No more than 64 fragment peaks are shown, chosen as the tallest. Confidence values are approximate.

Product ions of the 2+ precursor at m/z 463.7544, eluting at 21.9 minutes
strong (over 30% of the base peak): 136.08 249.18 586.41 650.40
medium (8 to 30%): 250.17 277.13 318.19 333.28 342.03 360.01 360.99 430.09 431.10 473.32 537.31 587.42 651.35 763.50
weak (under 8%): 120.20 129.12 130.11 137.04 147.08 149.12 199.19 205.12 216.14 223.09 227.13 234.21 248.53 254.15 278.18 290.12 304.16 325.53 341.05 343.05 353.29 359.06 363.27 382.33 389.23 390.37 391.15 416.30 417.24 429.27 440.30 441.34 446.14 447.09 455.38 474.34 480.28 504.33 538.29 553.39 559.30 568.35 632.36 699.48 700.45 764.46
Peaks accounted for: 147.08 [y1 +K] | 234.21 [y2 +S] | 333.28 [y3 +V] | 480.28 [y4 +M[Oxidation]] | 537.31 [y5 +G] | 650.40 [y6 +L] | 763.50 [y7 +L] | 277.13 [b2 +YL] | 129.12 [y1-18] | 216.14 [y2-18] | 632.36 [y6-18] | 249.18 [a2] | 538.29 [y5 isotope] | 651.35 [y6 isotope] | 764.46 [y7 isotope]
Likeliest peptide: YLLGM[Oxidation]VSK, 99%
Modifications: oxidation on M5
Calculated mass: 925.4943 Da
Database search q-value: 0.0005
From protein: Endoglucanase A (celCCA, P17901)
Protein positions: 464-471
Neutral mass: 925.494 Da
Order not fixed by the main ion series: none

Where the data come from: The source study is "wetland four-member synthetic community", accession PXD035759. Recorded for this sample: organism: Ruminiclostridium cellulolyticum + Desulfovibrio vulgaris + Methanospirillum hungatei + Methanosaeta concilii; strain: H10 + Hildenborough + JF-1 + GP6; material: cells (quad-culture cell pellet); medium: modified VM medium with 10 g/L cellulose. The digest was prepared with trypsin. Instrument: LTQ Orbitrap Elite, HCD. Low-resolution MS/MS; allow 0.5 m/z on fragment masses.